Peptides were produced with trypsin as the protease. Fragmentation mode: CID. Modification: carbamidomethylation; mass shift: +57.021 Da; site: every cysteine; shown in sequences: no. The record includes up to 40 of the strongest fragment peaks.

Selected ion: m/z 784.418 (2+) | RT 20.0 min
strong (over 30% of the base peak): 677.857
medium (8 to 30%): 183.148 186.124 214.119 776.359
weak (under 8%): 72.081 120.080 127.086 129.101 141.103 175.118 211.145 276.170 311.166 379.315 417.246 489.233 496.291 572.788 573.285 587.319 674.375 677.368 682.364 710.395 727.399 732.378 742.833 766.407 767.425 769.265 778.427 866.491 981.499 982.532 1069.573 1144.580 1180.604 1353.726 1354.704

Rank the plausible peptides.
- NVPLYN(deam)AIGEHALR (very high, 99%)

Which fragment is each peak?
677.857 [y12²⁺]; 186.124 [a2]; 214.119 [b2]; 183.148 [internal-PL-CO]; 211.145 [internal-PL]; 1354.704 [y12]; 981.499 [y9]; 682.364 [y6]; 175.118 [y1]; 489.233 [internal-PLYN(deam)]; 1144.580 [y10]; 573.285 [y10²⁺ M+1]; 587.319 [b5]; 572.788 [y10²⁺]; 311.166 [b3]; 866.491 [y8]; 496.291 [y4]; 727.399 [y13²⁺]; 72.081 [immonium V]; 778.427 [y7-NH3]